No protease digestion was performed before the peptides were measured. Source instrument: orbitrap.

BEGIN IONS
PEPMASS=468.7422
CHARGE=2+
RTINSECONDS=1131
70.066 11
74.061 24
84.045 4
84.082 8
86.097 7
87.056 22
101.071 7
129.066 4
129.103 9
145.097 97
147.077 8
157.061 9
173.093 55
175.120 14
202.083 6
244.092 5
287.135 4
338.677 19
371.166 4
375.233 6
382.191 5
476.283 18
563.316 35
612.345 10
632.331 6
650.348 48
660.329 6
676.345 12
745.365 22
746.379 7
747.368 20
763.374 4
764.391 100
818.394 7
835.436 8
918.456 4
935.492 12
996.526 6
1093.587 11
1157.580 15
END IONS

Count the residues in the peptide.
Number of residues: 9.

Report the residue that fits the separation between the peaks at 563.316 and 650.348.
The peaks are 87.032 apart, matching serine (S) with residue mass 87.032.

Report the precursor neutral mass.
That works out to 935.470 Da: (m/z − 1.00728) × 2.

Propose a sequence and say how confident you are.
TANSSTSLR - 99%

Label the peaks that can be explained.
  74.061 a1
  86.097 imm. L/I
  87.056 imm. N
  145.097 a2
  173.093 b2
  175.120 y1
  202.083 internal-NS
  287.135 b3
  375.233 y3
  476.283 y4
  563.316 y5
  632.331 y6-H2O
  650.348 y6
  746.379 y7-H2O
  747.368 y7-NH3
  764.391 y7
  818.394 y8-NH3
  835.436 y8

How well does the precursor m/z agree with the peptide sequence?
The theoretical value, m/z 468.7409, yields a relative error of +2.8 ppm.

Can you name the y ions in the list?
y1, y3, y4, y5, y6, y7 and y8.

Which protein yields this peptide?
Ral GTPase-activating protein subunit beta (RALGAPB, Q86X10), residues 1373 to 1381.

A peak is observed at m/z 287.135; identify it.
mz=287.135; ion=b3; description=the first 3 residues (TAN), charge 1+